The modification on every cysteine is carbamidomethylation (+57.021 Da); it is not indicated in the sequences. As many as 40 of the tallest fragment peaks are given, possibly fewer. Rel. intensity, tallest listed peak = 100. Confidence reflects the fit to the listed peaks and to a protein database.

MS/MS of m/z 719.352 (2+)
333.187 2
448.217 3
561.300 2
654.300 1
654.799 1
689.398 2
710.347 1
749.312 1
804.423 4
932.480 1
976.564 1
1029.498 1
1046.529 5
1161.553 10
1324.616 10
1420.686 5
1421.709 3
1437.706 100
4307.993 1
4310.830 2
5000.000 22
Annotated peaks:
- 333.187: y3
- 448.217: y4
- 561.300: y5
- 689.398: y6
- 804.423: y7
- 932.480: y8
- 1046.529: y9
- 1161.553: y10
- 1324.616: y11
- 749.312: b6
- 1029.498: y9-NH3
- 654.300: y11-NH3^2
- 710.347: prec-H2O^2
- 1437.706: prec
- 654.799: y11-NH3^2+i
Peptide call: IYDNQDKIDASR (high)
Formula: C60H96N18O23
Bonds covered: 9 of 11
Observed mass: 1436.689 Da
Order not shown by the fragments: A10-R12

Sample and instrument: Organism(s): Adineta vaga. Conditions of this sample: material: whole animal soluble protein extract. Enzyme used for proteolysis: trypsin. The mass spectrometer used for acquisition was timsTOF Pro.